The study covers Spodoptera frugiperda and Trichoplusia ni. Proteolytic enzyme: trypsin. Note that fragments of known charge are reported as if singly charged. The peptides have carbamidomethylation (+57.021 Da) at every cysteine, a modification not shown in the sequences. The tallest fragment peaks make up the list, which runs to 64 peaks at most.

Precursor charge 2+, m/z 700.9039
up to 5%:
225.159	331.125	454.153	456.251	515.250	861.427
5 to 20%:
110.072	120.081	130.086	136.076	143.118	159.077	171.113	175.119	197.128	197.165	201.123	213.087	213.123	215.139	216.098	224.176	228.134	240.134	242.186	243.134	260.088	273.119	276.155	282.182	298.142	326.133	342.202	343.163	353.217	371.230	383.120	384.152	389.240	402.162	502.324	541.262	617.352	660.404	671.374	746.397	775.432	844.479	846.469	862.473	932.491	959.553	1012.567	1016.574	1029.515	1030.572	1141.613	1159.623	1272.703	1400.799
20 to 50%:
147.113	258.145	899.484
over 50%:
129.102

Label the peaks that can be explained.
147.113 is y1 +K | 276.155 is y2 +E | 389.240 is y3 +L | 502.324 is y4 +I | 617.352 is y5 +D | 844.479 is y7 +NI | 1030.572 is y9 +SV | 1159.623 is y10 +E | 1272.703 is y11 +L | 242.186 is b2 +KL | 371.230 is b3 +E | 671.374 is b6 +SVN | 899.484 is b8 +ID | 1012.567 is b9 +I | 129.102 is y1-18 | 130.086 is y1-17 | 258.145 is y2-18 | 1141.613 is y10-18 | 224.176 is b2-18 | 225.159 is b2-17 | 353.217 is b3-18 | 1400.799 is parent | 342.202 is internal IDI | 343.163 is internal NID

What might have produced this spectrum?
KLESVNIDILEK (confidence 99%)

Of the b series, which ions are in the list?
b2, b3, b6, b8 and b9.

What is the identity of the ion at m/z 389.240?
The ion at m/z 389.240 is y3, corresponding to the last 3 residues (LEK), charge 1+.

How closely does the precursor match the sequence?
A theoretical m/z of 700.9034 puts the error at +0.7 ppm.